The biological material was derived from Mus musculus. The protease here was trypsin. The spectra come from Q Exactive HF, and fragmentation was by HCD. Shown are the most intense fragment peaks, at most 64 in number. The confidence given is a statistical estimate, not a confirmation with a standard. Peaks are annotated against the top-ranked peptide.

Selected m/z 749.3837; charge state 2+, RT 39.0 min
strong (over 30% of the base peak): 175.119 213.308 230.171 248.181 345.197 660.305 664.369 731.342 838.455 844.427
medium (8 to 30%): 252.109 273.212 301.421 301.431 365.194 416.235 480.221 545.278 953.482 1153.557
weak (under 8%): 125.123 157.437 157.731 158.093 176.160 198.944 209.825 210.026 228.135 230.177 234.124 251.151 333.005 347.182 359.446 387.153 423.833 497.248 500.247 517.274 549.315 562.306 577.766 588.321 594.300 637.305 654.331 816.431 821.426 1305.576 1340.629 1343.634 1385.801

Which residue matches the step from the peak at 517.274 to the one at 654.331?
They sit 137.057 apart, and that matches histidine (H) (residue mass 137.059).

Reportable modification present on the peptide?
Yes. Present: a TMT 6/10/11-plex tag on the N-terminus.

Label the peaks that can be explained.
- 158.093: y1-NH3
- 175.119: y1
- 228.135: int. NL
- 230.171: intact tag
- 251.151: int. LH
- 252.109: int. HN
- 345.197: b1
- 365.194: int. LHN
- 387.153: int. AEDA
- 416.235: b2
- 480.221: int. HNLD
- 500.247: y4-NH3
- 517.274: y4
- 545.278: b3
- 637.305: y5-NH3
- 654.331: y5
- 660.305: b4
- 731.342: b5
- 816.431: a6
- 821.426: y7-NH3
- 838.455: y7
- 844.427: b6
- 953.482: y8
- 1153.557: y10

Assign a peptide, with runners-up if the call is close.
1. [TMT6plex]-DAEDALHNLDR - 0.99